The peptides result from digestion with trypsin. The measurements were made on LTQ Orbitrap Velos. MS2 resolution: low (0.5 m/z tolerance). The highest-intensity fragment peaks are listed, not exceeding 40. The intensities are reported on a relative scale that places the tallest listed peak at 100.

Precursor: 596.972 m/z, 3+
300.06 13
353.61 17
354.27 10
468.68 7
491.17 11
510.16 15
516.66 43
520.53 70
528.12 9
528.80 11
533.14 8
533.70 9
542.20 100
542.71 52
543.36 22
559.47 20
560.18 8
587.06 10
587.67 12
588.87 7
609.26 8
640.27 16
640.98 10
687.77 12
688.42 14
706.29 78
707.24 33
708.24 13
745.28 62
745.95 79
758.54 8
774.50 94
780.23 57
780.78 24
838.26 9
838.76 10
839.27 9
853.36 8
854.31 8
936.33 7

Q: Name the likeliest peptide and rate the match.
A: LWDQQHKFPVFMGR, very high

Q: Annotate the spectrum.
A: 300.06 -> b2, 353.61 -> y6 2+, 468.68 -> b7 2+, 491.17 -> y8 2+, 510.16 -> y4, 542.20 -> b8 2+, 560.18 -> y9 2+, 609.26 -> y5, 640.27 -> b10 2+, 687.77 -> y11 2+, 706.29 -> y6, 707.24 -> y6 13C, 745.28 -> y12 2+, 838.76 -> y13 2+, 853.36 -> y7, 936.33 -> b7

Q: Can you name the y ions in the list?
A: y4, y5, y6, y7, y8, y9, y11, y12 and y13.

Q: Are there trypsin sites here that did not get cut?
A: The missed-cleavage count is 1, with no cut after K7.